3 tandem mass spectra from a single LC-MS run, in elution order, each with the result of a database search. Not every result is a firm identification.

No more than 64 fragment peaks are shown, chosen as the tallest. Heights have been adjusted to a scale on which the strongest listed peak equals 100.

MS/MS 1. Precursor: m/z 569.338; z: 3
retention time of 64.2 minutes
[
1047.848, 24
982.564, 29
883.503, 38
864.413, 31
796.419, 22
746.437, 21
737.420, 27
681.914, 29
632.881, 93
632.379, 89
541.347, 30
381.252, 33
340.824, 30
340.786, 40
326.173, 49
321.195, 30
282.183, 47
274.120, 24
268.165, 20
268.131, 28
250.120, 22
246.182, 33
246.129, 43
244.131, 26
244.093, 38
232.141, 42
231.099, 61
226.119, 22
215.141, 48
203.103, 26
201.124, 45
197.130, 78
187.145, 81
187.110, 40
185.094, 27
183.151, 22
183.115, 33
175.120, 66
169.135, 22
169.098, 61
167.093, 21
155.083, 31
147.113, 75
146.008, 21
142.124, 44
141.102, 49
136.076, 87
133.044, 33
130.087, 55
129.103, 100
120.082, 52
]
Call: LTEVPALVH[Carbamidomethyl]KDTVVK (outside chance, 35%) or LTEVPALVHK[Carbamidomethyl]DTVVK (outside chance, 30%) or LTEVPALVHKD[Carbamidomethyl]TVVK (outside chance, 10%)
Localization is not certain.
Identified fragments (top candidate): 129.103 is y1-H2O; 130.087 is y1-NH3; 147.113 is y1; 187.145 is a2; 197.130 is b2-H2O; 215.141 is b2; 246.182 is y2; 268.165 is int. VPA; 282.183 is int. PAL; 326.173 is b3-H2O; 381.252 is int. VPAL; 632.379 is y11²⁺; 632.881 is y11²⁺ isotope; 681.914 is y12²⁺; 737.420 is y13-H2O²⁺; 746.437 is y13²⁺; 883.503 is y7; 982.564 is y8

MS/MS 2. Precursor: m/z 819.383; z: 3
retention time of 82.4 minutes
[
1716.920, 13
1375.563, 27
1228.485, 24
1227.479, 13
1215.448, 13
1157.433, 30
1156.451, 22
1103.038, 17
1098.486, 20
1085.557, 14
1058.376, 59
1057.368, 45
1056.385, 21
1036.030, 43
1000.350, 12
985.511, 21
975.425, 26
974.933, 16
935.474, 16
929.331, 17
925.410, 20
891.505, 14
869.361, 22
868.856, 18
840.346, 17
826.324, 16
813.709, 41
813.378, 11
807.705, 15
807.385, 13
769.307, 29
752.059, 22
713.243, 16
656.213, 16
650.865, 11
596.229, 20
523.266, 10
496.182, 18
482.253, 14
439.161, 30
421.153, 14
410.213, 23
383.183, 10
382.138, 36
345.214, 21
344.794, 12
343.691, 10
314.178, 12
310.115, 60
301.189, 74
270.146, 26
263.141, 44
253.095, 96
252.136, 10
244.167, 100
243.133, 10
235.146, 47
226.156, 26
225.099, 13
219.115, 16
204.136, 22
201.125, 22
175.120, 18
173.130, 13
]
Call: DHENC[Carbamidomethyl]ISGEDITH[Carbamidomethyl]NGIVYTPK (favoured, 65%)
Identified fragments: 225.099 is a2; 226.156 is y2-H2O; 244.167 is y2; 253.095 is b2; 345.214 is y3; 382.138 is b3; 496.182 is b4; 523.266 is int. ITH[Carbamidomethyl]N; 656.213 is b5; 813.378 is precursor-H2O³⁺; 813.709 is precursor-NH3³⁺; 840.346 is b14²⁺; 868.856 is b15²⁺; 869.361 is b15²⁺ isotope; 891.505 is y8; 974.933 is b17²⁺; 1098.486 is b19-NH3²⁺; 1157.433 is b10

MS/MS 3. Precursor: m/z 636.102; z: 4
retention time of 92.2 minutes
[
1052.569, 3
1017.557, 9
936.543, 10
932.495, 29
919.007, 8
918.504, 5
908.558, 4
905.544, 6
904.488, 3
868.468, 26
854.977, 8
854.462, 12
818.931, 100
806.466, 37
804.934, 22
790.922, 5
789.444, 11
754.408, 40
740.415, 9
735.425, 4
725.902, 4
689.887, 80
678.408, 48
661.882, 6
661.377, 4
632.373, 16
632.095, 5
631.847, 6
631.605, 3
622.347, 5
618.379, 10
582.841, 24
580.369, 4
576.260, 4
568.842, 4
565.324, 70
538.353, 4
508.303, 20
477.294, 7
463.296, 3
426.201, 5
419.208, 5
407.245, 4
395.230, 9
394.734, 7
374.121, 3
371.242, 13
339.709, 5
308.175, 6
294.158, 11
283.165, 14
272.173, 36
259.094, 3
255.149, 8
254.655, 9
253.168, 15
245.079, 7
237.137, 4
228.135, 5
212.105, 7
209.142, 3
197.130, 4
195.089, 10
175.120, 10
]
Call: no confident match

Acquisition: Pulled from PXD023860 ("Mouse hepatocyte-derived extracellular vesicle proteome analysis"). Taxon: Mus musculus. Study of the proteome of extracellular vesicles released by wild-type mouse AML12 hepatocytes, examining fibronectin (FN1) as an EV constituent. EVs were purified from serum-free conditioned medium by differential ultracentrifugation and analysed by shotgun proteomics; no comparison groups are present in the deposited runs. The sample: strain: AML12; material: extracellular vesicles from hepatocyte conditioned medium; genotype: wild type; medium: serum-free medium; time: 48 h conditioning; extract: ultracentrifugation EV pellet. The proteins had been digested by trypsin. Data were collected on Q Exactive.